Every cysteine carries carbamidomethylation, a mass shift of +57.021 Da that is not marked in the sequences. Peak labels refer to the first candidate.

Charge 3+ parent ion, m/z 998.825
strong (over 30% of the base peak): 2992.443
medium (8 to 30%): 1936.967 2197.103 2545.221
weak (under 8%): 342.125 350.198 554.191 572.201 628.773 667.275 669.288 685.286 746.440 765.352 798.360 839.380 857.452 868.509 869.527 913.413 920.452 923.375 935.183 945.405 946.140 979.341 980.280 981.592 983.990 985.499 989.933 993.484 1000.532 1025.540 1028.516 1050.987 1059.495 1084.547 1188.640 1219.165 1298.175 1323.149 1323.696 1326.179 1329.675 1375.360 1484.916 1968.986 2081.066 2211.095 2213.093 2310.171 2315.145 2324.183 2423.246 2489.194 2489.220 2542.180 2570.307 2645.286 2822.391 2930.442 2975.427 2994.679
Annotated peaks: y(17)²⁺ = 920.452, y(18) = 1936.967, y(19)²⁺ = 1025.540, y(20) = 2197.103, y(21) = 2310.171, y(22) = 2423.246, y(23) = 2570.307, b(5) = 572.201, b(6) = 685.286, b(7) = 798.360, b(8) = 945.405, b(20) = 2213.093, b(5)-H2O = 554.191, b(6)-H2O = 667.275
Match: SSYSM(ox)LLM(ox)LPDVMATLENAISPNHVTK (good)
Molecular formula: C129H212N32O43S3
Intensity explained: 21%
Cleavages seen: 8 of 26
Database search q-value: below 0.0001
Measured neutral mass: 2993.453 Da
Residues the ladder does not order: S1-S4, D11-I20, S21-K27

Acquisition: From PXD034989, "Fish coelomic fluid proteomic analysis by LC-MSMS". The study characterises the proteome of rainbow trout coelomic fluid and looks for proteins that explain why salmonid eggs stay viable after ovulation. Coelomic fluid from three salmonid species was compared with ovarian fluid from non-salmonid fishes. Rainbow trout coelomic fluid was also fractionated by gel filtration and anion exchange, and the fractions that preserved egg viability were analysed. The protease here was trypsin. Analysis was carried out on timsTOF Pro.